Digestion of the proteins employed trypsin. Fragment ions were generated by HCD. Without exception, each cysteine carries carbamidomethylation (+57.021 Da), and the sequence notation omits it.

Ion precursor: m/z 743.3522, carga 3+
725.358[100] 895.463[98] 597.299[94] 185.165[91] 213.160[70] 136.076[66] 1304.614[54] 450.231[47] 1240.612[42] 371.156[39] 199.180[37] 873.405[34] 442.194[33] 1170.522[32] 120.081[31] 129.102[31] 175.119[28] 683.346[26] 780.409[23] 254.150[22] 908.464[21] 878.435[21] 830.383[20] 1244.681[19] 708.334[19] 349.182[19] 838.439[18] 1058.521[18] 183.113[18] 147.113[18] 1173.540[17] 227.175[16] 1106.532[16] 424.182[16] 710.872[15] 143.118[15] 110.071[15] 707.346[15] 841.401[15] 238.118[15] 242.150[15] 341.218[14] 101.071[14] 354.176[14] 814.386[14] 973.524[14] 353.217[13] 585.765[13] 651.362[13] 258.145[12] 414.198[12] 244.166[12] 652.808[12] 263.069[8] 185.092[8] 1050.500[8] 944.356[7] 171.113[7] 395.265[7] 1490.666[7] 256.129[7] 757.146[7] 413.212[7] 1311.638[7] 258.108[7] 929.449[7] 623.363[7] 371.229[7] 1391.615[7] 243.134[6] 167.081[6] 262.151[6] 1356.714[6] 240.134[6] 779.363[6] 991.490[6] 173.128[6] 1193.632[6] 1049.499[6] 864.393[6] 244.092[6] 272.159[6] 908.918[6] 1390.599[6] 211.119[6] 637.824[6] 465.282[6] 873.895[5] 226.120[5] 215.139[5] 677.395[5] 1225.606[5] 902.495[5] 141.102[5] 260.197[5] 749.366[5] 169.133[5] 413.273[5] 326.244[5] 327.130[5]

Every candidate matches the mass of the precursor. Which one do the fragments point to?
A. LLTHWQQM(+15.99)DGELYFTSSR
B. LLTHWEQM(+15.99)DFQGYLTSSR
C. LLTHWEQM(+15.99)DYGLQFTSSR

Answer C: LLTHWEQM(+15.99)DYGLQFTSSR. Match counts for b and y ions: 8 for A, 13 for B and 18 for C.

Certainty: confident
Ions assigned:
| m/z | ion |
|---|---|
| 725.358 | y6 |
| 895.463 | y8 |
| 597.299 | y5 |
| 136.076 | imm Y |
| 450.231 | y4 |
| 199.180 | a2 |
| 1170.522 | b9 |
| 120.081 | imm F |
| 175.119 | y1 |
| 780.409 | b6 |
| 908.464 | b7 |
| 878.435 | y8-NH3 |
| 708.334 | y6-NH3 |
| 349.182 | y3 |
| 838.439 | y7 |
| 1058.521 | y9 |
| 1173.540 | y10 |
| 227.175 | b2 |
| 1106.532 | b9-CH4SO |
| 143.118 | GL-CO internal |
| 110.071 | imm H |
| 707.346 | y6-H2O |
| 242.150 | LQ internal |
| 101.071 | imm Q |
| 354.176 | y6-H2O 2+ |
| 585.765 | b9 2+ |
| 651.362 | b5 |
| 263.069 | M(+15.99)D internal |
| 171.113 | GL internal |
| 258.108 | EQ internal |
| 623.363 | a5 |
| 262.151 | y2 |
| 1390.599 | b11 |
| 465.282 | b4 |
| 215.139 | LT internal |